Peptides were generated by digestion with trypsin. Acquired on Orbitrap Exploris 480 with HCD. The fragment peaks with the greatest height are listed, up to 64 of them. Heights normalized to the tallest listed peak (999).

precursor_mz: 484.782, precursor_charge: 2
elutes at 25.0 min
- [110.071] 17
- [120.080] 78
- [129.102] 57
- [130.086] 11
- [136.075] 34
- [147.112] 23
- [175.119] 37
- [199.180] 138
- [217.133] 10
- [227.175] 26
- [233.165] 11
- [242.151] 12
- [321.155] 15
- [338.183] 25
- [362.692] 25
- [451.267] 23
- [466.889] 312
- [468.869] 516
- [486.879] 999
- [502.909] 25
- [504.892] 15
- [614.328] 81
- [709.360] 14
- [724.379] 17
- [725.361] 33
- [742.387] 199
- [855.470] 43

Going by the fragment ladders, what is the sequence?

Taking the precursor at m/z 484.782 with its charge of 2+, we get a neutral mass of 967.549 Da.

y ions in order from the C-terminus, measured from water plus a proton (19.018):
y1 175.119: +156.101 = R
y2 338.183: +163.064 = Y
y3 451.267: +113.084 = L/I
y4 614.328: +163.061 = Y
y5 742.387: +128.059 = Q
y6 855.470: +113.083 = L/I
Step from the last y ion to MH+: 113.09 = L/I

The match is IIQYLYR (calculated mass 967.549 Da). The steps do not tell L from I, so the letters chosen there are not shown by the ladders.

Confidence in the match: almost certain, 99%
Fragment assignments:
ion	m/z
y1 +R	175.119
y2 +Y	338.183
y3 +L	451.267
y4 +Y	614.328
y5 +Q	742.387
y6 +I	855.470
b2 +II	227.175
y2-NH3	321.155
y5-NH3	725.361
a2	199.180
imm. Y	136.075